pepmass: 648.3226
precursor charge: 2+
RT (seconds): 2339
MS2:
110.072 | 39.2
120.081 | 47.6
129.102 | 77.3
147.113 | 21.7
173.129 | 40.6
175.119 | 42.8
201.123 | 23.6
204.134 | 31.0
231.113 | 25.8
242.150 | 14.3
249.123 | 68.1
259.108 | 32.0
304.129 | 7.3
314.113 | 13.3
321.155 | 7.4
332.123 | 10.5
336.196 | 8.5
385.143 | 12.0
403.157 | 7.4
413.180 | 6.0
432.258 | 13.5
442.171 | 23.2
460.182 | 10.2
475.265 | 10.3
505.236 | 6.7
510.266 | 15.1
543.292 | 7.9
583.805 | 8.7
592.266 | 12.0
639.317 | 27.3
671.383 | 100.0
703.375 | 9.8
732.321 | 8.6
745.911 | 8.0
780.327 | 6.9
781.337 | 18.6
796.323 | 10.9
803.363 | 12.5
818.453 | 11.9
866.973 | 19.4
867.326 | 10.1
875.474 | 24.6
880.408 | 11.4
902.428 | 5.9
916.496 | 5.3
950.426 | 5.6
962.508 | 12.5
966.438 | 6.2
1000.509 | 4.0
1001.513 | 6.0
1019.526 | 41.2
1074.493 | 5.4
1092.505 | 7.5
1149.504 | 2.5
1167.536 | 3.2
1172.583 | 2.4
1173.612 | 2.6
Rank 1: EFGSGFPVRDGK - 99%
Elemental formula: C58H86N16O18; Precursor mass error: +0.0 ppm; Explained intensity: 56%; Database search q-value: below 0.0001; Source protein: Lysine-specific demethylase 5B (Kdm5b, Q80Y84); Position in protein: 433-444; Measured neutral mass: 1294.631 Da
What each peak is: 147.113 [y1 +K]; 204.134 [y2 +G]; 475.265 [y4 +RD]; 671.383 [y6 +PV]; 336.196 [y6++]; 818.453 [y7 +F]; 875.474 [y8 +G]; 962.508 [y9 +S]; 1019.526 [y10 +G]; 510.266 [y10++]; 583.805 [y11++ +F]; 1092.505 [b10]; 129.102 [y1-H2O]; 1001.513 [y10-H2O]; 259.108 [b2-H2O]; 403.157 [b4-H2O]; 460.182 [b5-H2O]; 1074.493 [b10-H2O]; 249.123 [a2]; 639.317 [precursor-H2O++]; 120.081 [F immonium]

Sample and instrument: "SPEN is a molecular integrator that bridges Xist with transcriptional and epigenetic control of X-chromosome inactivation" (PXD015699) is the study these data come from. The biological material was derived from Mus musculus. Recorded for this sample: material: nuclear extract; extract: GFP-trap immunoprecipitate. Proteolysis: trypsin. Tandem mass spectra were obtained on Q Exactive HF-X by means of HCD fragmentation.